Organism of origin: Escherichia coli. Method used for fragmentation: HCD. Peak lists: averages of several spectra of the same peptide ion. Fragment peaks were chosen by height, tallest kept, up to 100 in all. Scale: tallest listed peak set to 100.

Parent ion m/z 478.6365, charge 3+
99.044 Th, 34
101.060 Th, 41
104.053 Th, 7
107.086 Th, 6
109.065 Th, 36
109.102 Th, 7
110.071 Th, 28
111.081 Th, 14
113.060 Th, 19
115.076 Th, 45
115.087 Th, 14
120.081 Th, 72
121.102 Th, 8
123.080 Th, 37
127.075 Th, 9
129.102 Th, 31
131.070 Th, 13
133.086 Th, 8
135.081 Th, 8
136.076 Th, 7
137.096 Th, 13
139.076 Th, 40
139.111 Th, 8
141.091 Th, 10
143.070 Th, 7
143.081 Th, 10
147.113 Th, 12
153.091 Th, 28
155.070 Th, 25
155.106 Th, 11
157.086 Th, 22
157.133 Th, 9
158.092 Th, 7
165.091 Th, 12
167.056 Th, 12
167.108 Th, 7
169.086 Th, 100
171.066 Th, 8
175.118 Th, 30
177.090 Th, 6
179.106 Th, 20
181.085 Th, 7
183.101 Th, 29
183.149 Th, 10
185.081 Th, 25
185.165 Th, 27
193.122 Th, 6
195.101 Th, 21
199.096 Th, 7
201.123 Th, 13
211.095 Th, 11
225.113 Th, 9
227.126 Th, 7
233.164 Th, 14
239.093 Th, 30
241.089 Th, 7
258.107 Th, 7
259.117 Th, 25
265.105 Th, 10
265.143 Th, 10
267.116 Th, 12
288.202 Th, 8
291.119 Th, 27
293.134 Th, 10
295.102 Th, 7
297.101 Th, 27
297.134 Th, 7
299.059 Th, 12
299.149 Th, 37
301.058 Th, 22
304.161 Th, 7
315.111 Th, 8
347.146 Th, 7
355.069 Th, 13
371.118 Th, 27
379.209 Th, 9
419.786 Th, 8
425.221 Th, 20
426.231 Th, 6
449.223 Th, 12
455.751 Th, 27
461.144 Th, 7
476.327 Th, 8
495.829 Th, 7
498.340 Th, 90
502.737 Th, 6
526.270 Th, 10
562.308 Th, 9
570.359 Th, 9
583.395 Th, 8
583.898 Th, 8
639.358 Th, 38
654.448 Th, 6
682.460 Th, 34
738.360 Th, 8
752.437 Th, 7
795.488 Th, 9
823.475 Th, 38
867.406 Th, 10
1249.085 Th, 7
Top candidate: RNGPTLLAIPLLR (99%)
Modifications: none
Explained intensity: 18%
Protein match: UPF0266 membrane protein YobD (yobD, P67601)
Taxon: Escherichia coli
Order taken from the database: R1-N2, G3-P4, P10-L11
Labelled peaks: 127.075 is b2-H2O++, 136.076 is b2++, 158.092 is y1-NH3, 175.118 is y1, 288.202 is y2, 425.221 is b4, 426.231 is b4 iso1, 498.340 is y4, 526.270 is b5, 639.358 is b6, 682.460 is y6, 752.437 is b7, 795.488 is a8, 823.475 is b8